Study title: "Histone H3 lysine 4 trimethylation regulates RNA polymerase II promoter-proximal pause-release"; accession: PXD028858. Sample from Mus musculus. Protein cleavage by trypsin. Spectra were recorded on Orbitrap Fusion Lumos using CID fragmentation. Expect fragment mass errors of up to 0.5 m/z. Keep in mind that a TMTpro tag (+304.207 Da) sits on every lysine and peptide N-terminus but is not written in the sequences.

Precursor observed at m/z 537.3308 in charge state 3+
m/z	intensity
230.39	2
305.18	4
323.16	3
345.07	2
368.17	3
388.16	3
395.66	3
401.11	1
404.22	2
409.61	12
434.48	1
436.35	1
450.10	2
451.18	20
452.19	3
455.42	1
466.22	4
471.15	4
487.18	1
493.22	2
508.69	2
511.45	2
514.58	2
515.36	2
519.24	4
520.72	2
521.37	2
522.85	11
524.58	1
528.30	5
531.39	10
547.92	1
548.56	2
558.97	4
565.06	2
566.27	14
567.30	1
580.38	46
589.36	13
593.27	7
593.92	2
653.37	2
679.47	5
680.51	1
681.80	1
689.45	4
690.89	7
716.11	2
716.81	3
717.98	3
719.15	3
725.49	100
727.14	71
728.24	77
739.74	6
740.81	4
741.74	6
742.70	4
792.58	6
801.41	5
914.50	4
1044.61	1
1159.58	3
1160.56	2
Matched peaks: b1 (404.22), b4 2+ (409.61), y1 (451.18), y1 M+1 (452.19), b5 2+ (466.22), b6 2+ (522.85), p-H2O 3+ (531.39), y2 (566.27), y2 M+1 (567.30), b7 2+ (580.38), y3 (679.47), y3 M+1 (680.51), b3 (689.45), y4 (792.58), b4-NH3 (801.41), b5-NH3 (914.50), b6 (1044.61), b7 (1159.58), b7 M+1 (1160.56)
Suggested sequence: VREELIDK (99%)
PTMs: only the fixed ones
Chemical formula: C59[13C]14H126N14[15N]4O21
Bond coverage: 6 of 7
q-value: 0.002
Source protein: Isoleucine--tRNA ligase, cytoplasmic (Iars1, Q8BU30)
Residues: 809-816
Taxon: Mus musculus